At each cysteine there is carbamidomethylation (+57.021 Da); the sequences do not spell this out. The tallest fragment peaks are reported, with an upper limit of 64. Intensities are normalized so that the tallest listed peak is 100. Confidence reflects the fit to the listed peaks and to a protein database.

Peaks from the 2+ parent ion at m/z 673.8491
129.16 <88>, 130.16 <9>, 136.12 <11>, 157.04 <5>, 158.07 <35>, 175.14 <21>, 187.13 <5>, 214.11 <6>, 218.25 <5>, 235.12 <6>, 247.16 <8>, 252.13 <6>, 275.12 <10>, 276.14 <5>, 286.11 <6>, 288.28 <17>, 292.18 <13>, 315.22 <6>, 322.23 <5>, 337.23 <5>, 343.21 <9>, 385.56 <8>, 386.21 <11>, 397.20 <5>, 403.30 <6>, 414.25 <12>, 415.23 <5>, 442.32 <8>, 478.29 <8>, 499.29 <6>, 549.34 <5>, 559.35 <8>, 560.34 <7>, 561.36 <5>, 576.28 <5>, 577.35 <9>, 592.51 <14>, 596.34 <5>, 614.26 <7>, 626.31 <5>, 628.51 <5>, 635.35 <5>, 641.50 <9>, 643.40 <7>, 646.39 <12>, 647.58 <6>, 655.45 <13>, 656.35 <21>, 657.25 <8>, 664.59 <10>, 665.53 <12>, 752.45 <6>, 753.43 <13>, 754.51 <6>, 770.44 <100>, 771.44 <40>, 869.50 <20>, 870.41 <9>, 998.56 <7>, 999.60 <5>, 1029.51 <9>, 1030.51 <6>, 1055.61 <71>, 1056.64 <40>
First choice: YKGEVPPHYTR 99%
PTMs: none; Monoisotopic mass: 1345.6779 Da; Matched intensity: 47%; Bonds covered: 8 of 10; Protein: Uncharacterized protein (Tb05.26K5.220, Q57ZW9); Location: 54-64; Observed mass: 1345.684 Da; Order not fixed by the main ion series: H8-T10
Fragment annotation:
* 175.14 = y1 +R
* 576.28 = y4 +HYT
* 337.23 = y5^2 +P
* 770.44 = y6 +P
* 869.50 = y7 +V
* 998.56 = y8 +E
* 1055.61 = y9 +G
* 592.51 = y10^2 +K
* 292.18 = b2 +YK
* 478.29 = b4 +GE
* 577.35 = b5 +V
* 655.45 = y5-18
* 752.45 = y6-18
* 275.12 = b2-17
* 549.34 = a5
* 646.39 = a6
* 656.35 = b6-18 or y5-17
* 753.43 = b7-18 or y6-17
* 870.41 = y7 13C
* 999.60 = y8 13C
* 1056.64 = y9 13C

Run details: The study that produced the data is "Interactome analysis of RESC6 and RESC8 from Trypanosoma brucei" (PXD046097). This sample is of Trypanosoma brucei origin. Experimental condition: strain: procyclic form 29-13; material: mitochondrial extract; extract: streptavidin pulldown of biotinylated proteins; genotype: RESC8-TurboID, RESC14 RNAi. Digestion: trypsin. Fragmentation by HCD; spectra measured on Orbitrap Fusion Lumos. MS2 resolution: low (0.5 m/z tolerance).